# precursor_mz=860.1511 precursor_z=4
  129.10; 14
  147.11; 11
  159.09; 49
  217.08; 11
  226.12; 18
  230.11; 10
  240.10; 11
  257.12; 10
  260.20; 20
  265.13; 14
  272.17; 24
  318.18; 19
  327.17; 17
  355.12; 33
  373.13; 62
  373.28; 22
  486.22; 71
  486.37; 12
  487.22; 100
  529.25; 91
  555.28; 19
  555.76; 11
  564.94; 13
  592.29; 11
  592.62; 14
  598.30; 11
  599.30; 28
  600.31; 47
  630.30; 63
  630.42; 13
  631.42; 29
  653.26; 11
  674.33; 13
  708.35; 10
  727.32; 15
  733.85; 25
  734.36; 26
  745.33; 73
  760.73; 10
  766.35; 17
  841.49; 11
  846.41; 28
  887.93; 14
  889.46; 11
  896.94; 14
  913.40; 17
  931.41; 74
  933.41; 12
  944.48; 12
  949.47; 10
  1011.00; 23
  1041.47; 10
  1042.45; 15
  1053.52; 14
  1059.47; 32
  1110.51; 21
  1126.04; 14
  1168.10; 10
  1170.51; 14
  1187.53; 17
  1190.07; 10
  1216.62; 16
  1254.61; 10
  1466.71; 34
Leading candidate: EDDRHLC[Carbamidomethyl]LAKLDPQTLDTEQQWDTPC[Carbamidomethyl]PR (confidence 99%)
Mods: carbamidomethylation on C7 and carbamidomethylation on C26
Precursor mass error: -0.7 ppm
Bond coverage: 14 of 27
Protein: Olfactomedin-like protein 3 (OLFML3, Q9NRN5)
Protein positions: 291-318
Neutral mass: 3436.575 Da
Order taken from the database: E1-H5, C7-A9, K10-D12, P13-Q14, L16-D17, T18-E19, P25-C26, P27-R28
Explained peaks: 272.17 = y2 | 529.25 = y4 | 265.13 = y4^2+ | 630.30 = y5 | 745.33 = y6 | 931.41 = y7 | 1059.47 = y8 | 1187.53 = y9 | 653.26 = b5 | 766.35 = b6 | 1110.51 = b9 | 555.76 = b9^2+ | 1466.71 = b12 | 733.85 = b12^2+ | 846.41 = b14^2+ | 896.94 = b15^2+ | 598.30 = b15^3+ | 1011.00 = b17^2+ | 674.33 = b17^3+ | 1126.04 = b19^2+ | 1190.07 = b20^2+ | 727.32 = y6-H2O | 913.40 = y7-H2O | 1041.47 = y8-H2O | 1042.45 = y8-NH3 | 1170.51 = y9-NH3 | 887.93 = b15-H2O^2+ | 944.48 = b16-H2O^2+ | 217.08 = a2 | 226.12 = internal PQ | 230.11 = internal QT | 257.12 = internal QQ | 327.17 = internal PQT | 555.28 = internal PQTLD | 159.09 = imm. W | 734.36 = b12^2+ M+1

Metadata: Sample: Homo sapiens. Recorded for this sample: clinical group: histologically normal; time: fetal; material: ovary; extract: basic reversed-phase peptide fractionation; method: basic reversed-phase fractionation, LTQ Orbitrap Elite; fraction: 06. The enzyme used for digestion was trypsin. The data were collected using HCD fragmentation.